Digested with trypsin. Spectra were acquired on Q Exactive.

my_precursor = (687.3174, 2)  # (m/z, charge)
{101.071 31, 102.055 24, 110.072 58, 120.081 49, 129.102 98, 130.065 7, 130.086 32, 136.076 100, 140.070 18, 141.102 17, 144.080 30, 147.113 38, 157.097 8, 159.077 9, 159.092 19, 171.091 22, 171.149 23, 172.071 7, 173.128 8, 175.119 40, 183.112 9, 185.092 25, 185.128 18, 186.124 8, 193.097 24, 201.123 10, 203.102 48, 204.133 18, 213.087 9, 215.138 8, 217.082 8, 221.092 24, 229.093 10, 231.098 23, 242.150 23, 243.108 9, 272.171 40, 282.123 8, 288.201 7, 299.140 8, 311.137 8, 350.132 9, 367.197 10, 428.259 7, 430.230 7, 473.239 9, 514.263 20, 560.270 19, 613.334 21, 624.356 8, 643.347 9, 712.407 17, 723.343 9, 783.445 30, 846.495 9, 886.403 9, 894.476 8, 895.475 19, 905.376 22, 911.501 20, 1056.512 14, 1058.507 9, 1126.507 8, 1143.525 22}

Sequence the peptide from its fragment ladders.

Precursor neutral mass is 1372.620 Da (m/z 687.3174, charge state 2+).

y-ion ladder, read starting at the C-terminus, from H2O plus a proton (19.018):
y1 147.113: +128.095 = K
y3 473.239: +326.126 = a gap consistent with Y + Y
y4 560.270: +87.031 = S
y5 723.343: +163.073 = Y
y6 886.403: +163.060 = Y
y8 1056.512: +170.109 = tentatively A + V, or G + L/I, order unknown
y9 1143.525: +87.013 = S
From the last y ion to the whole peptide (MH+): 230.10 = tentatively E + T, or M + V, order unknown

Reading, N- to C-terminus: <230.10>S<170.109>YYS<326.126>K (unresolved stretches are given as masses).

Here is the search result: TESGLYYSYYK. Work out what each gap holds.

- TE: calculated 230.090, observed 230.10
- GL: calculated 170.106, observed 170.109
- YY: calculated 326.127, observed 326.126
Its calculated mass is 1372.619 Da, and the precursor gives 1372.620.

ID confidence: confident
Labelled peaks: immonium E (102.055) | y(1)-18 (129.102) | y(1)-17 (130.086) | immonium Y (136.076) | y(1) (147.113) | a(2) (203.102) | b(2)-18 (213.087) | b(2) (231.098) | y(3) (473.239) | y(4) (560.270) | y(5) (723.343) | y(6) (886.403) | y(8) (1056.512) | y(9)-17 (1126.507) | y(9) (1143.525)